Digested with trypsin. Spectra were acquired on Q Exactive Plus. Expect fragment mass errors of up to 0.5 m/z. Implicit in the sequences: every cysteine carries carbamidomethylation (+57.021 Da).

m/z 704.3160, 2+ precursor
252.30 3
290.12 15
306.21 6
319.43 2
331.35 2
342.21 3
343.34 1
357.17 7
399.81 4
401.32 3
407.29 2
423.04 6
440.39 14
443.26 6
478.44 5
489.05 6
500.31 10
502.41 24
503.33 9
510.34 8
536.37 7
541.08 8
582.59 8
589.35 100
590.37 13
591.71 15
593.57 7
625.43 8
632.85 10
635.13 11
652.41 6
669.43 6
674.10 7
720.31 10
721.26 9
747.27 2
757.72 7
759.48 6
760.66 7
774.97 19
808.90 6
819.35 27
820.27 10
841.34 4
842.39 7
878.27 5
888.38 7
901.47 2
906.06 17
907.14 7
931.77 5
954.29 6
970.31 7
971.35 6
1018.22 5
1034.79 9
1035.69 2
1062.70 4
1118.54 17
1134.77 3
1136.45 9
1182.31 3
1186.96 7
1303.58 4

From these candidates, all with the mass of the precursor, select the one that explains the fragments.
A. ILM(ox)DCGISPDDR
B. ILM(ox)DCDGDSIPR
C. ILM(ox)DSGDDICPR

A. Ion types: b and y; matched: 10 for A, 5 for B and 6 for C.

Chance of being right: 0.99
Fragment assignments: 290.12 = y2 +DR, 502.41 = y4 +PD, 589.35 = y5 +S, 759.48 = y7 +GI, 591.71 = y10++ +M(ox)DC, 819.35 = b7, 1118.54 = b10 +SPD, 901.47 = y8-H2O, 888.38 = b8-H2O, 503.33 = y4 isotope, 590.37 = y5 isotope, 820.27 = b7 isotope